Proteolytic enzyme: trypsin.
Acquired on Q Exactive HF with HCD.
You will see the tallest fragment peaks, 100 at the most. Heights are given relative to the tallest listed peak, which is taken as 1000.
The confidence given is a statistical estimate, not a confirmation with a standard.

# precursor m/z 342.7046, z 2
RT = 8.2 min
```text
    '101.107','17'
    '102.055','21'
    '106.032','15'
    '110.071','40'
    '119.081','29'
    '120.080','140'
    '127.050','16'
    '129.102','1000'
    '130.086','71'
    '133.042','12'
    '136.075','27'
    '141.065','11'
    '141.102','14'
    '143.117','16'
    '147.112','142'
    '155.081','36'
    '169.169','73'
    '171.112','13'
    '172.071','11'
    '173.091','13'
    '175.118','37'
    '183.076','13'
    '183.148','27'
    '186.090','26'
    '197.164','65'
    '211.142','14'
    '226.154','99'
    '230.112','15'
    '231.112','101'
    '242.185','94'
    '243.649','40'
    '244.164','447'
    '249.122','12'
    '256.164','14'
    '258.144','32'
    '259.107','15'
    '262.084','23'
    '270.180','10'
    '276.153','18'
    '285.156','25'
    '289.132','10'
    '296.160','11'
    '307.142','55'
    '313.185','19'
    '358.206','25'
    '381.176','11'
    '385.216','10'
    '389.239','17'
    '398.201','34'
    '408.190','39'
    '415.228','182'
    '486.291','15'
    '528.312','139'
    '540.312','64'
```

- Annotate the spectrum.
  101.11  K immonium
129.10  a1
130.09  y1-NH3
143.12  internal-IG-CO
147.11  y1
155.08  internal-GP
171.11  internal-IG
172.07  internal-GGG
226.15  y2-H2O
242.19  a2
244.16  y2
270.18  b2
285.16  internal-IGGG
358.21  y4
398.20  y5-NH3
415.23  y5
528.31  y6

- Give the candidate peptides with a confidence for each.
  [Carbamidomethyl]-VIGGGPK - very likely

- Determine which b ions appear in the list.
  b2.

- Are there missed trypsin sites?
  None present.